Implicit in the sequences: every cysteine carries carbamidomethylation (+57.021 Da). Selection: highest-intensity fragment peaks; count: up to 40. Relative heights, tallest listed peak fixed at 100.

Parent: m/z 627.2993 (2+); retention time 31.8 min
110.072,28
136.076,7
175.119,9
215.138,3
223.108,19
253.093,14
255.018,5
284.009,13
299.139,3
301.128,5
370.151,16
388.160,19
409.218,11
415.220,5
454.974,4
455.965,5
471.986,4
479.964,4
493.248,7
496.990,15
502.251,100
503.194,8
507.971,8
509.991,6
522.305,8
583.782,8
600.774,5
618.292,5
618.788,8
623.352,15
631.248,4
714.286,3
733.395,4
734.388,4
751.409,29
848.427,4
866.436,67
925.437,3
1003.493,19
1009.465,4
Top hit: SYHN(deam)QTISFR 99%
Calculated mass: 1252.5837 Da | Matched intensity: 83% | Neutral mass: 1252.584 Da
Fragment assignments: {"y1": 175.119, "y3": 409.218, "y4": 522.305, "y5": 623.352, "y6": 751.409, "y7": 866.436, "y8": 1003.493, "y8++": 502.251, "y9++": 583.782, "b3": 388.160, "b4": 503.194, "b5": 631.248, "y6-H2O": 733.395, "y6-NH3": 734.388, "y7-H2O": 848.427, "y8-H2O++": 493.248, "b3-H2O": 370.151, "b6-H2O": 714.286, "a2": 223.108, "prec-H2O++": 618.292, "prec-NH3++": 618.788, "TI internal": 215.138, "HN(deam) internal": 253.093, "YH internal": 301.128, "immonium H": 110.072, "immonium Y": 136.076}

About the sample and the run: Species sampled: Homo sapiens. Enzyme: trypsin. The spectra were recorded with HCD fragmentation.